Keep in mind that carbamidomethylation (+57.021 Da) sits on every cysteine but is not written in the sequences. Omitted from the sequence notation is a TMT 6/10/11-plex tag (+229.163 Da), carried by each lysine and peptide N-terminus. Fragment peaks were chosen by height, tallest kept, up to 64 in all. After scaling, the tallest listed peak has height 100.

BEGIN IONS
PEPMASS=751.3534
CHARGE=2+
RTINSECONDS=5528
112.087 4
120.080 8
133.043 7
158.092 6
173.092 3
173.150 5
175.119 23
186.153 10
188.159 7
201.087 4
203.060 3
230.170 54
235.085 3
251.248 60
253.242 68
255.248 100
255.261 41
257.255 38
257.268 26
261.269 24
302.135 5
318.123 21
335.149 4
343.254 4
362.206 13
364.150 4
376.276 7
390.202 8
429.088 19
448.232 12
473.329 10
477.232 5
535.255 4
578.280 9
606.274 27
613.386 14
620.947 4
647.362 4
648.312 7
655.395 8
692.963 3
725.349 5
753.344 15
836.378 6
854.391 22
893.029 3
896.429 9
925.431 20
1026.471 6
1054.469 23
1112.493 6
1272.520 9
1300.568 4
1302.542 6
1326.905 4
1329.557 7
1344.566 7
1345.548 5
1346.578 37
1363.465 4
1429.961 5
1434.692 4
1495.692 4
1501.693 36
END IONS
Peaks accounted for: 112.087 is immonium R-NH3, 120.080 is immonium F, 133.043 is immonium C(cam), 158.092 is y1-NH3, 175.119 is y1, 230.170 is tag ion, 302.135 is TAE internal, 318.123 is y2-NH3, 335.149 is y2, 362.206 is a1, 364.150 is SEF internal, 390.202 is b1, 448.232 is y3, 477.232 is b2, 578.280 is a3, 606.274 is b3, 648.312 is y5, 725.349 is a4, 753.344 is b4, 836.378 is b5-H2O, 854.391 is b5, 896.429 is y7, 925.431 is b6, 1026.471 is a7, 1054.469 is b7, 1112.493 is y9, 1501.693 is precursor
ID: CSEFTAEICR, near certain, 99%
Modified residues: only the fixed ones; Chemical formula: C59[13C]4H101N16[15N]O21S2; Theoretical neutral mass: 1500.6904 Da; Precursor mass error: +1.2 ppm; Share of listed intensity explained: 39%; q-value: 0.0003; From protein: Isocitrate dehydrogenase [NAD] subunit, mitochondrial (IDH3A, A0A3Q2C8Y4); Protein positions: 351-360; Organism: Cyprinodon variegatus; Residues the ladder does not order: none

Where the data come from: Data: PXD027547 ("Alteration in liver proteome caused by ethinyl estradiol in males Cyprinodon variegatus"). Sample organism: Cyprinodon variegatus. Sample details: run type: fraction series; material: liver; sex: male; TMT mix: 5 ethinyl estradiol 100 ng/L pools and 5 solvent control (DMSO) pools; time: 7 days exposure. The digest was prepared with trypsin. Source instrument: LTQ Orbitrap Elite.